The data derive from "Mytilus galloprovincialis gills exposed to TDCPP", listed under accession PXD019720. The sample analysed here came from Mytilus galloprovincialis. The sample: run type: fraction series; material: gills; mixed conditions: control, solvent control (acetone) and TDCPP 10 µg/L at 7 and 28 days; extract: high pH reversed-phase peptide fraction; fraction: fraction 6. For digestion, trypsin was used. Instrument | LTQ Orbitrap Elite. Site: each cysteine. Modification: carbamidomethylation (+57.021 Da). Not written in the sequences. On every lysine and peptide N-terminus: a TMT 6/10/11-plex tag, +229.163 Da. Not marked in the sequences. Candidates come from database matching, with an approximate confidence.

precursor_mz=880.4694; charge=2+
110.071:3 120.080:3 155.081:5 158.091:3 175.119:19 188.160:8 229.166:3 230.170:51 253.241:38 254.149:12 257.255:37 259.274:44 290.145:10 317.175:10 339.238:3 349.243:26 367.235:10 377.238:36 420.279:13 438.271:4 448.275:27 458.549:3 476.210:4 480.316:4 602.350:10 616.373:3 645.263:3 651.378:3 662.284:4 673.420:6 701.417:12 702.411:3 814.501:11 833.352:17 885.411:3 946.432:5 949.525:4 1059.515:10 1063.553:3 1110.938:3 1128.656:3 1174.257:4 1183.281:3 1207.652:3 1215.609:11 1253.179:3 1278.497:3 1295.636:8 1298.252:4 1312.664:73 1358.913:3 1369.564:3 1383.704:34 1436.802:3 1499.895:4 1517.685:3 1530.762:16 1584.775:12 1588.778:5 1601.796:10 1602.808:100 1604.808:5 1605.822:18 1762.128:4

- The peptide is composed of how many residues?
  Residues: 14.

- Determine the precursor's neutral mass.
  1758.924 Da, i.e. (m/z − 1.00728) × 2.

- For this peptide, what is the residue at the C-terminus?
  R, arginine.

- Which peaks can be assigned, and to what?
  175.119 (y1 +R), 290.145 (y2 +D), 476.210 (y4 +GE), 662.284 (y5 +W), 833.352 (y7 +GN), 946.432 (y8 +I), 1059.515 (y9 +L), 1215.609 (y11 +GV), 1312.664 (y12 +P), 1383.704 (y13 +A), 377.238 (b1 +F), 448.275 (b2 +A), 602.350 (b4 +PG), 701.417 (b5 +V), 814.501 (b6 +L), 158.091 (y1-NH3), 645.263 (y5-NH3), 1295.636 (y12-NH3), 349.243 (a1), 420.279 (a2), 673.420 (a5), 155.081 (int(PG)), 254.149 (int(PGV)), 367.235 (int(PGVL)), 480.316 (int(PGVLI)), 120.080 (Imm-F), 230.170 (tag ion)

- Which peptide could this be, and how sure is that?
  FAPGVLIGNWGEDR
Certainty: 0.99
Other candidates: none in contention

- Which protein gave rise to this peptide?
  Uncharacterized protein (MGAL_10B021315, A0A8B6DQ74), residues 20 to 33.

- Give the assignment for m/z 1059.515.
  m/z 1059.515 corresponds to y9, i.e. the last 9 residues (LIGNWGEDR), charge 1+.

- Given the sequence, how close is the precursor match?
  Against the calculated m/z of 880.4701, the error is -0.8 ppm.

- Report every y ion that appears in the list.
  y1, y2, y4, y5, y7, y8, y9, y11, y12 and y13.